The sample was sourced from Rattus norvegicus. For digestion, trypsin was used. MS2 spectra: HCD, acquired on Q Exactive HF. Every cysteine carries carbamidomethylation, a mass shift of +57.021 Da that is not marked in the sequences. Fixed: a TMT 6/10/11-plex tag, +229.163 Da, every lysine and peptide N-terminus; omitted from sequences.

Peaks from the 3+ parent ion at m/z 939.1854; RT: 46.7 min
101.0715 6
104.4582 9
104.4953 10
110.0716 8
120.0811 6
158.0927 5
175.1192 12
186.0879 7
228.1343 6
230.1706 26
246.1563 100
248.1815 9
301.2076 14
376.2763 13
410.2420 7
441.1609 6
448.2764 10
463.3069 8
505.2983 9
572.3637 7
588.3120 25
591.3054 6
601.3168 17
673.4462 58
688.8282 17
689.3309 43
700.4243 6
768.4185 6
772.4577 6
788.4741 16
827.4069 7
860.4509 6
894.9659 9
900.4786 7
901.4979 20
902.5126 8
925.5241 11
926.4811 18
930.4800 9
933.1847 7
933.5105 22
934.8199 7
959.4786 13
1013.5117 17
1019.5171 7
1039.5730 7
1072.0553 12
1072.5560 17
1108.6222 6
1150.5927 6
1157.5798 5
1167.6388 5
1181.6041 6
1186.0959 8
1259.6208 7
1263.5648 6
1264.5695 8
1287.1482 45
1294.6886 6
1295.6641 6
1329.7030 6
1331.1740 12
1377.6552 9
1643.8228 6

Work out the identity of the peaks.
y4 673.4462, intact tag 230.1706, p-NH3+++ 933.5105, b6 926.4811, b17++ isotope 1072.5560, b3 601.3168, b7 1013.5117, y5 788.4741, y1 376.2763, b17++ 1072.0553, y6 925.5241, y2 463.3069, H immonium 110.0716, int. PALQ 410.2420, p-H2O+++ 933.1847, y7 1039.5730, b5 827.4069, b10 1294.6886, Q immonium 101.0715, b9 1181.6041, y8 1167.6388

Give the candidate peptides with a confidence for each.
ENQPEVSPALQLLQNHDPISK
Estimated probability: 99%
Also possible: -

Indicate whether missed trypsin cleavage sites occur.
No site was missed.

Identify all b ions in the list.
b3, b5, b6, b7, b9, b10 and b17.

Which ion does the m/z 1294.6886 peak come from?
m/z: 1294.6886 | Ion: b10 | Description: the first 10 residues (ENQPEVSPAL), charge 1+